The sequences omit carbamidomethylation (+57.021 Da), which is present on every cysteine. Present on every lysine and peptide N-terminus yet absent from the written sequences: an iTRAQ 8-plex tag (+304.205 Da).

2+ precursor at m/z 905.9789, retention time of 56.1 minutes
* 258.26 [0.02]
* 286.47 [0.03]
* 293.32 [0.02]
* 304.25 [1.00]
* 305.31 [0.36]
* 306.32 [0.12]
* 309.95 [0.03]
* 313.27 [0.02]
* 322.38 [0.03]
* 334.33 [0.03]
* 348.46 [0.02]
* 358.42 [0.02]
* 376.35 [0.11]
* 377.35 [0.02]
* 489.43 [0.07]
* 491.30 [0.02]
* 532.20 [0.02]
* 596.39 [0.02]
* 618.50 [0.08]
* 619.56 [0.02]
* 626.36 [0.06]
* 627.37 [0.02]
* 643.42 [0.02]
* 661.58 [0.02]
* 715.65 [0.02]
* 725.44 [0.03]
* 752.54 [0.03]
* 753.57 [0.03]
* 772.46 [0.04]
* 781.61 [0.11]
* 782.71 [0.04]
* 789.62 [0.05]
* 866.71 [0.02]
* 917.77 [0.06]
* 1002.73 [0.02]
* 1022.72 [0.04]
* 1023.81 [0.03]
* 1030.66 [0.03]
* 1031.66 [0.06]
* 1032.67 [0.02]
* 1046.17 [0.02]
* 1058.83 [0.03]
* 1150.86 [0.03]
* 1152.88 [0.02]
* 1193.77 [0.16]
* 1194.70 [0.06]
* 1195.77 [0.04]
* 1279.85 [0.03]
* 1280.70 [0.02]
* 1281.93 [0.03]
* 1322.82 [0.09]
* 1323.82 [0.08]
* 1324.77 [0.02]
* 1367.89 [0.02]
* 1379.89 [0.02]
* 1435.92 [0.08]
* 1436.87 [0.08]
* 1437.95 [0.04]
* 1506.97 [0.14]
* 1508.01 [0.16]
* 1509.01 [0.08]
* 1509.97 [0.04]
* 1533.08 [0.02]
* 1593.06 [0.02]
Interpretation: ALEYLQQEVEER
Match confidence: very high
PTMs: only the fixed ones; Chemical formula: C72[13C]7H127N20[15N]O27; Theoretical neutral mass: 1809.9415 Da; Mass error: +0.9 ppm; Cleavages seen: 9 of 11; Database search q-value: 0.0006; Source protein: Spliceosome associated factor 3, U4/U6 recycling protein (Sart3, D3ZAS8); Protein positions: 469-480; Order not fixed by the main ion series: V9-E10, E11-R12
Assignments:
- 304.25: y2
- 661.58: y5
- 789.62: y6
- 917.77: y7
- 1030.66: y8
- 1193.77: y9
- 1322.82: y10
- 1435.92: y11
- 376.35: b1
- 489.43: b2
- 618.50: b3
- 781.61: b4
- 1022.72: b6
- 1150.86: b7
- 1279.85: b8
- 1508.01: b10
- 643.42: y5-H2O
- 772.46: y6-NH3
- 348.46: a1
- 753.57: a4
- 377.35: b1 isotope
- 619.56: b3 isotope
- 782.71: b4 isotope
- 1023.81: b6 isotope
- 1194.70: y9 isotope
- 1280.70: b8 isotope
- 1323.82: y10 isotope
- 1436.87: y11 isotope
- 1509.01: b10 isotope

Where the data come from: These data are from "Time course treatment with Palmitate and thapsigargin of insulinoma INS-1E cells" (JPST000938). The sample originates from Rattus rattus. The sample: material: INS-1E insulinoma cells; strain: INS-1E. Cleavage enzyme: trypsin. Acquired on LTQ Orbitrap Velos with CID. Fragment tolerance: 0.5 m/z.